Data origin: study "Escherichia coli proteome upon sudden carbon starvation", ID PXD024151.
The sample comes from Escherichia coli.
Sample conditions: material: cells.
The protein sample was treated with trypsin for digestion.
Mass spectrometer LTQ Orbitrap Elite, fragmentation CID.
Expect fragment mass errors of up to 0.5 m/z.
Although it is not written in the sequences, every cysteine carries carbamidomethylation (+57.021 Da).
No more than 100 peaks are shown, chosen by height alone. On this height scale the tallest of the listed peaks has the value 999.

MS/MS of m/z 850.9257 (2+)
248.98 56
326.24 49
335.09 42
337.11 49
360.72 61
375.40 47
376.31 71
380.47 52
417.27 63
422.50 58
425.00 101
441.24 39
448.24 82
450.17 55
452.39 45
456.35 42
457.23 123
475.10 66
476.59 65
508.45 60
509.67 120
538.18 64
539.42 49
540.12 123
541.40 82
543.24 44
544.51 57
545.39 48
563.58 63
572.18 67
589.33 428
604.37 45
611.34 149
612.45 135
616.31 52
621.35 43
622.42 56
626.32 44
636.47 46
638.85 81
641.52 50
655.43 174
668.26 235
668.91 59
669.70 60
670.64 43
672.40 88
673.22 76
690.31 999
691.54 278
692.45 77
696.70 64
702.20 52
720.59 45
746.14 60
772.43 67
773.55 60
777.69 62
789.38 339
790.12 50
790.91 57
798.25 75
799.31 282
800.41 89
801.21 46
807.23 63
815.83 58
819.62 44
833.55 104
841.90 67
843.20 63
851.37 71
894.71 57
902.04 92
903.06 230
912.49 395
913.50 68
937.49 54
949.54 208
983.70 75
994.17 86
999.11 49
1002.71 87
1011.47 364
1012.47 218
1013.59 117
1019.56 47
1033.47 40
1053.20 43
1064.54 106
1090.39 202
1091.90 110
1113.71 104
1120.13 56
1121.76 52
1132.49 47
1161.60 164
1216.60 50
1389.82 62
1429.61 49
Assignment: [-17.0265]-QSLIDAGMLVTNDQGR [very strong, 99%]
Modifications: cyclisation to pyroglutamate on the N-terminus; Calculated mass: 1699.8199 Da; Bond coverage: 9 of 15; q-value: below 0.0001; Protein's organism: Escherichia coli; Neutral mass: 1699.837 Da; Residues whose order the peaks leave open: Q1-I4, D13-R16
Annotated peaks:
y4: 475.10
y5: 589.33
y6: 690.31
y7: 789.38
y9: 1033.47
y10: 1090.39
y11: 1161.60
y12^2: 638.85
b4: 425.00
b5: 540.12
b6: 611.34
b7: 668.26
b8: 799.31
b9: 912.49
b10: 1011.47
y4-18: 457.23
y6-18: 672.40
y7-17: 772.43
b8 isotope: 800.41
b9 isotope: 913.50
b10 isotope: 1012.47